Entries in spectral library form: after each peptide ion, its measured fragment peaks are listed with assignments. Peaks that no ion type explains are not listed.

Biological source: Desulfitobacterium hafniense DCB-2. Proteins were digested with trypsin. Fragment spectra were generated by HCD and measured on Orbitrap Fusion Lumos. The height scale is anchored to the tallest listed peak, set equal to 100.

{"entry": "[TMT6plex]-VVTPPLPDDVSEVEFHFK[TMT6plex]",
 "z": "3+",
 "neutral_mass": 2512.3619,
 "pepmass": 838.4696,
 "peakList": [[110.072, 18, "H immonium"], [120.082, 7, "F immonium"], [213.089, 16, "internal PD"], [230.172, 56, "whole tag"], [285.137, 9, "internal FH"], [301.246, 19, "a1"], [308.199, 10, "internal PPL"], [328.117, 67, "internal PDD"], [329.242, 31, "b1"], [330.708, 12, "y3²⁺"], [376.279, 42, "y1"], [427.186, 12, "internal PDDV"], [428.311, 33, "b2"], [501.363, 6, "a3"], [511.349, 21, "b3-H2O"], [523.349, 78, "y2"], [529.359, 100, "b3"], [635.308, 14, "internal PPLPDD"], [643.263, 8, "internal PDDVSE"], [660.409, 35, "y3"], [807.477, 23, "y4"], [808.555, 16, "a6"], [836.551, 64, "b6"], [918.514, 7, "y5-H2O"], [936.520, 22, "y5"], [1035.590, 12, "y6"], [1163.662, 14, "b9"], [1164.637, 7, "y7"], [1251.667, 13, "y8"], [1350.738, 7, "y9"]]}
Match probability: 99%

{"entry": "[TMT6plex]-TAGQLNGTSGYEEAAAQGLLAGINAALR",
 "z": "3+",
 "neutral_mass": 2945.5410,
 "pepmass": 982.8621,
 "peakList": [[136.077, 61, "Y immonium"], [175.120, 40, "y1"], [186.089, 21, "internal GQ"], [193.099, 12, "internal GY-CO"], [221.094, 13, "internal GY"], [230.172, 19, "whole tag"], [257.126, 17, "internal AGQ"], [259.095, 20, "internal EE"], [293.116, 18, "internal YE"], [330.133, 13, "internal EEA"], [402.258, 22, "b2"], [430.280, 13, "y4"], [527.297, 16, "y5-NH3"], [544.325, 21, "y5"], [587.340, 64, "b4"], [700.426, 68, "b5"], [714.431, 89, "y7"], [785.469, 93, "y8"], [814.469, 68, "b6"], [871.492, 32, "b7"], [898.553, 64, "y9"], [972.538, 49, "b8"], [1011.638, 21, "y10"], [1059.572, 31, "b9"], [1068.661, 100, "y11"], [1099.572, 18, "b10-NH3"], [1116.592, 52, "b10"], [1179.696, 14, "y12-NH3"], [1196.718, 44, "y12"], [1267.758, 34, "y13"], [1279.658, 24, "b11"], [1338.795, 22, "y14"], [1408.701, 14, "b12"], [1537.744, 15, "b13"]]}
Match probability: 99%

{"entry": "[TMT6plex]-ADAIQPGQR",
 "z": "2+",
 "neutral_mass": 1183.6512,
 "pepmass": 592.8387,
 "peakList": [[101.072, 14, "Q immonium"], [158.094, 13, "y1-NH3"], [175.120, 64, "y1"], [186.089, 10, "internal GQ"], [230.172, 80, "whole tag"], [273.215, 19, "a1"], [283.142, 38, "internal QPG"], [286.153, 13, "y2-NH3"], [301.210, 25, "b1"], [416.238, 87, "b2"], [440.229, 84, "y4-NH3"], [457.255, 56, "y4"], [459.281, 10, "a3"], [487.275, 96, "b3"], [572.365, 26, "a4"], [600.360, 69, "b4"], [698.402, 9, "y6"], [700.424, 21, "a5"], [728.420, 79, "b5"], [769.436, 100, "y7"], [884.464, 32, "y8"]]}
Match probability: 99%